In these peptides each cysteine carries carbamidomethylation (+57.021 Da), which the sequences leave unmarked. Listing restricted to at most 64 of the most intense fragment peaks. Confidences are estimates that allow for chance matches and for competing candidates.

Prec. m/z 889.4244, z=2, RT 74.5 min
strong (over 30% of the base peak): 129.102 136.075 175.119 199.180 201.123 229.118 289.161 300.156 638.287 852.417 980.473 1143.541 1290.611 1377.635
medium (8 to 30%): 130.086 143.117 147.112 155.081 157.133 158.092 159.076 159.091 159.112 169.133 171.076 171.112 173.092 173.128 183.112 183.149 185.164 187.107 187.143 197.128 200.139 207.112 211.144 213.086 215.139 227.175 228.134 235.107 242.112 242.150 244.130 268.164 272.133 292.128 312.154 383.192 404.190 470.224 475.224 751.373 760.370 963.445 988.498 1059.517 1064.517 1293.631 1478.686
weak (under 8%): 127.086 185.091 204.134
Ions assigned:
175.119,y(1) +R
289.161,y(2) +N
404.190,y(3) +D
475.224,y(4) +A
638.287,y(5) +Y
751.373,y(6) +L
852.417,y(7) +T
980.473,y(8) +Q
1143.541,y(9) +Y
1290.611,y(10) +F
1377.635,y(11) +S
1478.686,y(12) +T
229.118,b(2) +DL
300.156,b(3) +A
158.092,y(1)-NH3
272.133,y(2)-NH3
963.445,y(8)-NH3
383.192,b(4)-H2O
470.224,b(5)-H2O
201.123,a(2)
155.081,internal AT-H2O
173.092,internal AT
187.143,internal TL-CO
197.128,internal TL-H2O
207.112,internal SF-CO
215.139,internal TL
235.107,internal SF
292.128,internal YQ
136.075,immonium Y
What it could be: {"DLATSFYQTLYADNR": 0.99}
Monoisotopic mass: 1776.8319 Da; Precursor error: +1.3 ppm; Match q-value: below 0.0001; Source protein: Cytosol aminopeptidase domain-containing protein (PTTT1_LOCUS52134, A0A8J9XCY1); Order not fixed by the main ion series: D1-L2

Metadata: The sample derives from Phaeodactylum tricornutum. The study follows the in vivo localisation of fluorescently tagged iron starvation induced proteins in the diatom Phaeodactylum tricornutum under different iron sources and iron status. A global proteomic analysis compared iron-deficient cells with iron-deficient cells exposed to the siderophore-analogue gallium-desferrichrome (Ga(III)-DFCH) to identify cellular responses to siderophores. The protease here was trypsin. For these measurements the instrument was Q Exactive Plus.